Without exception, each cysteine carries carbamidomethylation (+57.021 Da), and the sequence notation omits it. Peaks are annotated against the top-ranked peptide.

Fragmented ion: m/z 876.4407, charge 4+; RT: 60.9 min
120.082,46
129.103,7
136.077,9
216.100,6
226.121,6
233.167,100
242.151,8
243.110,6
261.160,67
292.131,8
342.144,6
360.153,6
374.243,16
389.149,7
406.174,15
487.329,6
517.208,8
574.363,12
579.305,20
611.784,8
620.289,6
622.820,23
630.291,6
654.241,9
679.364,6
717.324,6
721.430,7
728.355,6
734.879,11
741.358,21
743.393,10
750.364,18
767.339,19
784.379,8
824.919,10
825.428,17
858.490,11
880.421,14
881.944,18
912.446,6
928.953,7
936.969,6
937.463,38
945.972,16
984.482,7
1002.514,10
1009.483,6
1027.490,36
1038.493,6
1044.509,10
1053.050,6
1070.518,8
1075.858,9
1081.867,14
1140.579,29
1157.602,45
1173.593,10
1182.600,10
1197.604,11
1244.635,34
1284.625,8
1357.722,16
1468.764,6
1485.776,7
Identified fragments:
487.329,y4
574.363,y5 +S
721.430,y6 +F
858.490,y7 +H
1157.602,y10 +PSD
579.305,y10++
1244.635,y11 +S
622.820,y11++
1357.722,y12 +L
679.364,y12++
1485.776,y13 +Q
743.393,y13++
824.919,y14++ +Y
881.944,y15++ +N
945.972,y16++ +Q
1002.514,y17++ +L
1053.050,y18++ +T
261.160,b2 +FI
374.243,b3 +L
912.446,b9
1027.490,b10 +D
1140.579,b11 +I
1197.604,b12 +G
1284.625,b13 +S
750.364,b15++ +NT
1009.483,b19++
1173.593,b22++ +QLS
129.103,y1-H2O
1468.764,y13-NH3
734.879,y13-NH3++
936.969,y16-H2O++
937.463,y16-NH3++
1044.509,y18-NH3++
741.358,b15-H2O++
233.167,a2
216.100,int. NT
242.151,int. LQ
243.110,int. QN
292.131,int. YQ
360.153,int. GSNT
406.174,int. QNY
120.082,immonium F
136.077,immonium Y
825.428,y14++ 13C
Match: FILGSAHDADIGSNTLQNYQLSPSDHFSLINK
Posterior probability: 0.99
Molecular formula: C155H236N42O51
Calculated monoisotopic mass: 3501.7165 Da
Precursor mass error: +4.9 ppm
Explained intensity: 82%
Bond coverage: 20 of 31
Protein: Protocadherin gamma-B4 (PCDHGB4, Q9UN71)
Measured neutral mass: 3501.734 Da
Residues whose order the peaks leave open: F1-I2, G4-A9, P23-D25, L29-K32

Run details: Origin (species): Homo sapiens. Digest: trypsin. Peptide fragmentation: HCD.